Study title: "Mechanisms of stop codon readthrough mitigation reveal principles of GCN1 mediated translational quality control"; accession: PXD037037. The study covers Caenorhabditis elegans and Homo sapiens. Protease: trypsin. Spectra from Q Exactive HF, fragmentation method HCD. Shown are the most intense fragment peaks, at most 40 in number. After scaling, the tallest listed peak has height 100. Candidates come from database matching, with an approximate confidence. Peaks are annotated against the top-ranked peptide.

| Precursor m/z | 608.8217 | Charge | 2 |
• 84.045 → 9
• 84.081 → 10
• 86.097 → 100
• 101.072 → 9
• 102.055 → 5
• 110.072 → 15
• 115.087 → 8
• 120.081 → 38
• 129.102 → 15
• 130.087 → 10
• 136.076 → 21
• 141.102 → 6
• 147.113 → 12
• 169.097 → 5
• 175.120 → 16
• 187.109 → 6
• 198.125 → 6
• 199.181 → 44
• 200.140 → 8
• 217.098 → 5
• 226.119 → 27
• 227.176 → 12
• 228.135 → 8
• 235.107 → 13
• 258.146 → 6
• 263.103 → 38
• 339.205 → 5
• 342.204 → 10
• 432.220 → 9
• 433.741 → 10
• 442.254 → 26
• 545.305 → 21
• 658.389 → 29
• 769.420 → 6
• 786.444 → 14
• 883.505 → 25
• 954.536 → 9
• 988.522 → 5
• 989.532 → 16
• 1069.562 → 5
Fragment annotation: {"84.05": "Imm-E-H2O", "86.10": "Imm-L/I", "101.07": "Imm-Q", "102.06": "Imm-E", "120.08": "Imm-F", "141.10": "internal AP-CO", "169.10": "internal AP", "175.12": "y1", "198.13": "internal PQ-CO", "199.18": "internal II-CO", "226.12": "internal PQ", "227.18": "internal II", "235.11": "a2", "263.10": "b2", "339.21": "internal PQI", "432.22": "y3", "433.74": "y7-NH3 2+", "442.25": "y7 2+", "545.31": "y4", "658.39": "y5", "769.42": "y6-NH3", "786.44": "y6", "883.51": "y7", "954.54": "y8", "1069.56": "y9"}
Call: FDAPQIIQER
Estimated confidence: confident
Modified residues: none; Elemental formula: C54H85N15O17; Calculated mass: 1215.6248 Da; Precursor error: +3.3 ppm; Bond coverage: 8 of 9; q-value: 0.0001; From protein: TOM1-like protein 2 (tmyb-1, Q95QX5); Observed mass: 1215.629 Da; Order not fixed by the main ion series: Q8-E9